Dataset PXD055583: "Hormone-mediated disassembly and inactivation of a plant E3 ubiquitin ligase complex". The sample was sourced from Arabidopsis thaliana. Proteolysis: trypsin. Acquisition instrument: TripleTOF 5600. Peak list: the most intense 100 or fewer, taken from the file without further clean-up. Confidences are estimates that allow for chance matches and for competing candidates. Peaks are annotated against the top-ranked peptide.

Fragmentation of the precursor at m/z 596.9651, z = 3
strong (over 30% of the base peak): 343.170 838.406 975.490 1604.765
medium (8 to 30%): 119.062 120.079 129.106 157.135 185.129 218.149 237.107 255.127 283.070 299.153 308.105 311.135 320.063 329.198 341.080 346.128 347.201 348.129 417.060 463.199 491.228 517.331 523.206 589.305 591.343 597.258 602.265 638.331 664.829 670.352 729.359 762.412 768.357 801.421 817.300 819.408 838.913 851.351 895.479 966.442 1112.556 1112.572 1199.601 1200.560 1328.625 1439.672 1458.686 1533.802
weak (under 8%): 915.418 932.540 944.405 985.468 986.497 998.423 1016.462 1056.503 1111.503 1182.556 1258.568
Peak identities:
imm. F: 120.08
a(2): 157.14
b(2): 185.13
y(2): 218.15
int(EES): 346.13
y(3): 347.20
y(12)(2+): 664.83
y(7): 819.41
y(15)(2+): 838.41
y(15)(2+) isotope: 838.91
y(9): 975.49
y(10): 1112.56
b(11)-18: 1182.56
y(11): 1199.60
b(11): 1200.56
y(12): 1328.63
y(13)-18: 1439.67
y(14): 1604.77
Candidate peptides:
* LAFEESHGVETLEEAK, 99%
PTMs: none; Molecular formula: C78H121N19O29; Theoretical neutral mass: 1787.8578 Da; Precursor mass error: +8.8 ppm; Explained intensity: 44%; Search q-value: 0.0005; Neutral mass: 1787.873 Da